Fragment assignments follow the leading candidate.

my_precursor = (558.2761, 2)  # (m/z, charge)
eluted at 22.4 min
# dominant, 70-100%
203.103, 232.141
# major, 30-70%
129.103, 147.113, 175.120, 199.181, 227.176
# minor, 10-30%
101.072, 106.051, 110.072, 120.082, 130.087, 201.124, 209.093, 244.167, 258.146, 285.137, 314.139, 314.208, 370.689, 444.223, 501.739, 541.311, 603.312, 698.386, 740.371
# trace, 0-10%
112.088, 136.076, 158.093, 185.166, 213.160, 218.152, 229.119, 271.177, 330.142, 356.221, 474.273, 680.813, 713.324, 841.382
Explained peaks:
  129.10 y1-H2O
  147.11 y1
  603.31 y5
  120.08 immonium F
  370.69 y6++
  110.07 immonium H
  201.12 a2
  444.22 y7++
  130.09 y1-NH3
  740.37 y6
  501.74 y8++
  258.15 y2-NH3
  101.07 immonium Q
  229.12 b2
  474.27 y4
  713.32 b6
  841.38 b7
Matches: {"LDFHEAQQK": 0.90}
Mods: none | Mass error: -2.8 ppm | Protein match: Zinc finger protein 638 (ZNF638, Q14966) | Observed mass: 1114.538 Da

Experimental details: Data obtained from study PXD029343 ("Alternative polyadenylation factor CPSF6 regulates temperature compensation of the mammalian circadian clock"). The specimen is from Homo sapiens. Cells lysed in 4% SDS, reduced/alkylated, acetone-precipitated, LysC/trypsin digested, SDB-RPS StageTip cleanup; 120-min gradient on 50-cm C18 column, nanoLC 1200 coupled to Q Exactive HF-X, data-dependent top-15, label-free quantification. Conditions of this sample: strain: U-2 OS; material: cells. The proteins had been digested by trypsin. The method of fragmentation was HCD.